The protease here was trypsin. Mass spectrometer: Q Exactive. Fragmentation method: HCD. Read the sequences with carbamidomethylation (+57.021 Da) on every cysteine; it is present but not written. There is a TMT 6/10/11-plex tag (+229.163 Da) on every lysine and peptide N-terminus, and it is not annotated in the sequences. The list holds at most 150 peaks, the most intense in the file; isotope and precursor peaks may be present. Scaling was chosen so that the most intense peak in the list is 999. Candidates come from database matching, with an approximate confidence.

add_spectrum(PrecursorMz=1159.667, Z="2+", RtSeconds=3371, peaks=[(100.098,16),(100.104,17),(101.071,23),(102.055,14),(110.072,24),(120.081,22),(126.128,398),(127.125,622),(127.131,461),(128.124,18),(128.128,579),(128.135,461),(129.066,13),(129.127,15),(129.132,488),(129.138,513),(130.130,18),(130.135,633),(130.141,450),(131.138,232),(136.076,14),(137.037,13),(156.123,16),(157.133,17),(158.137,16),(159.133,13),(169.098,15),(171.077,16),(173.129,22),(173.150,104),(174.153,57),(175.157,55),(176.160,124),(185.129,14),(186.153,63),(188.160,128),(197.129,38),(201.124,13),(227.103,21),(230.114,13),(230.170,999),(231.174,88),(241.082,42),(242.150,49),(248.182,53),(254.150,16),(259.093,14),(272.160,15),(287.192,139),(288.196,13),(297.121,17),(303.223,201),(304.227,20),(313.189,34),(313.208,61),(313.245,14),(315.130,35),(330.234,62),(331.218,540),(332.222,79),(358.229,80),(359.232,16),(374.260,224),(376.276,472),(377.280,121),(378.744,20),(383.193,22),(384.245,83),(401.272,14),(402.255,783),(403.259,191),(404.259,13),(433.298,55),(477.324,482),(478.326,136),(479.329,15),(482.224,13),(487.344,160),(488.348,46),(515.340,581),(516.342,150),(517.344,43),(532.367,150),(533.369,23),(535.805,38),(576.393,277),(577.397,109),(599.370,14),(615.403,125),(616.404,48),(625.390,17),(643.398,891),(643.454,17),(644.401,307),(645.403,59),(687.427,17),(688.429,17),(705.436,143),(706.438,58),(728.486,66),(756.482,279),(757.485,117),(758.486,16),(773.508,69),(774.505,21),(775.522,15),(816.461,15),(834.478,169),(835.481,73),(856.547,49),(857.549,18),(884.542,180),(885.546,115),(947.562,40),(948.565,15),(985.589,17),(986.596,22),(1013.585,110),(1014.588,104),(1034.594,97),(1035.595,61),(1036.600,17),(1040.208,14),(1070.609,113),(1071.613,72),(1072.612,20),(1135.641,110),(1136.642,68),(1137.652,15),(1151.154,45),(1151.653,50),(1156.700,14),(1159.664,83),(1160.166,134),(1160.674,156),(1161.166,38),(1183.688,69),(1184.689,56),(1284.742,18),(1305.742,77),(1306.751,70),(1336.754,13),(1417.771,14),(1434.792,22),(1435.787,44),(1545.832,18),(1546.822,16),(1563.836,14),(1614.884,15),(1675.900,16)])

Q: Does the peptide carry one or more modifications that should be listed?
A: No reportable modification.

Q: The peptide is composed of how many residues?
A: Residue count: 17.

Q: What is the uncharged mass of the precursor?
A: The value is 2317.319 Da, the product of (m/z − 1.00728) and 2.

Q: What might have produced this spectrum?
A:
1) TALQLQEGLTSIEEVTK (99%)

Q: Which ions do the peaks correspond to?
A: y1 = 376.276, y2 = 477.324, y3 = 576.393, y4 = 705.436, y5 = 834.478, y6 = 947.562, y7 = 1034.594, y8 = 1135.641, y10 = 1305.742, y11 = 1434.792, b1 = 331.218, b2 = 402.255, b3 = 515.340, b4 = 643.398, b5 = 756.482, b6 = 884.542, b7 = 1013.585, b8 = 1070.609, b9 = 1183.688, b10 = 1284.742, y4-H2O = 687.427, y5-H2O = 816.461, y11-NH3 = 1417.771, y12-NH3 = 1545.832, b2-H2O = 384.245, b4-H2O = 625.390, a1 = 303.223, a2 = 374.260, a3 = 487.344, a4 = 615.403, a5 = 728.486, a6 = 856.547, a7 = 985.589, prec-NH3++ = 1151.154, prec++ = 1159.664, internal AL-CO = 157.133, internal SI-CO = 173.129, internal AL = 185.129, internal SI = 201.124, internal EE-H2O = 241.082, internal LQ = 242.150, internal GLT-H2O = 254.150, internal EE = 259.093, internal GLT = 272.160, internal QEG-H2O = 297.121, internal ALQ = 313.189, internal QEG = 315.130, imm. Q = 101.071, imm. E = 102.055, intact tag = 230.170, reporter ion = 126.128, reporter ion = 127.125, reporter ion = 127.131, reporter ion = 128.124, reporter ion = 128.128, reporter ion = 128.135, reporter ion = 129.127, reporter ion = 129.132, reporter ion = 129.138, reporter ion = 130.130, reporter ion = 130.135, reporter ion = 130.141, reporter ion = 131.138, intact tag isotope = 231.174, a1 isotope = 304.227, b1 isotope = 332.222, y1 isotope = 377.280, b2 isotope = 403.259, b2 2nd isotope = 404.259, y2 isotope = 478.326, y2 2nd isotope = 479.329, a3 isotope = 488.348, b3 isotope = 516.342, b3 2nd isotope = 517.344, y3 isotope = 577.397, a4 isotope = 616.404, b4 isotope = 644.401, b4 2nd isotope = 645.403, y4 isotope = 706.438, b5 isotope = 757.485, b5 2nd isotope = 758.486, y5 isotope = 835.481, a6 isotope = 857.549, b6 isotope = 885.546, y6 isotope = 948.565, b7 isotope = 1014.588, y7 isotope = 1035.595, y7 2nd isotope = 1036.600, b8 isotope = 1071.613, b8 2nd isotope = 1072.612, y8 isotope = 1136.642, y8 2nd isotope = 1137.652, prec-NH3++ isotope = 1151.653, prec++ isotope = 1160.166, prec++ 2nd isotope = 1160.674, prec++ 3rd isotope = 1161.166, b9 isotope = 1184.689, y10 isotope = 1306.751, y12-NH3 isotope = 1546.822

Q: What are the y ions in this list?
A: y1, y2, y3, y4, y5, y6, y7, y8, y10 and y11.

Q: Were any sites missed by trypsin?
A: No missed sites.